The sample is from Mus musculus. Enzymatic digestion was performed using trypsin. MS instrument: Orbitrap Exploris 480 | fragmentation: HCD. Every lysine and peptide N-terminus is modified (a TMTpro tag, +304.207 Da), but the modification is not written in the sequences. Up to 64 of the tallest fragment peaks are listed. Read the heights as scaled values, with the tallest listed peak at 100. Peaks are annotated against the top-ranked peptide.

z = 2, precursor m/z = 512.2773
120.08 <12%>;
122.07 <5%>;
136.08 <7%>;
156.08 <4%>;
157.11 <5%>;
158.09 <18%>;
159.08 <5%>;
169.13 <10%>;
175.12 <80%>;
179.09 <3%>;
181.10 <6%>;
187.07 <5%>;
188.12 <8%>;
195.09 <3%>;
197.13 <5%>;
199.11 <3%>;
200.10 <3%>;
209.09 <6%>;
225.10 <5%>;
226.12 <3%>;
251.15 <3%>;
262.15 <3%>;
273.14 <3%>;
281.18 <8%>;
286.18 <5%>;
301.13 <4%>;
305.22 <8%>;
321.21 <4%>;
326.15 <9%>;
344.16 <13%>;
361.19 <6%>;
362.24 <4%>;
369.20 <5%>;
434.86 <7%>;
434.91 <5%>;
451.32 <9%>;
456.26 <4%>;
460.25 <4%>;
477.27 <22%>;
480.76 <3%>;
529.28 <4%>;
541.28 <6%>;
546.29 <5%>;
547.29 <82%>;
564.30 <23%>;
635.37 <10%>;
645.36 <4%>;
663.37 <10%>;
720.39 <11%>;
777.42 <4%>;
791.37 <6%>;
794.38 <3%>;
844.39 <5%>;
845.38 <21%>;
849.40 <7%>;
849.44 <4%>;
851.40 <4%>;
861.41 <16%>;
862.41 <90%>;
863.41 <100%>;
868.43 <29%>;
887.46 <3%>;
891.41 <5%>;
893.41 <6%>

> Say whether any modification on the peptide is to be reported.
None to report.

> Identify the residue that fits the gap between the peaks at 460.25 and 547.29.
They sit 87.04 apart, and that matches serine (S) (residue mass 87.03).

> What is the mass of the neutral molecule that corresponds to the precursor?
From (m/z − 1.00728) × 2 we get 1022.540 Da.

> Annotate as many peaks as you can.
175.12 y1; 361.19 y3; 460.25 y4; 547.29 y5; 362.24 b1; 477.27 b2; 564.30 b3; 663.37 b4; 720.39 b5; 849.44 b6; 157.11 y1-H2O; 158.09 y1-NH3; 344.16 y3-NH3; 529.28 y5-H2O; 546.29 b3-H2O; 645.36 b4-H2O; 635.37 a4; 305.22 tag ion

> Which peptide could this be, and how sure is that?
GDSVGER 0.98

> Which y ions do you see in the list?
y1, y3, y4 and y5.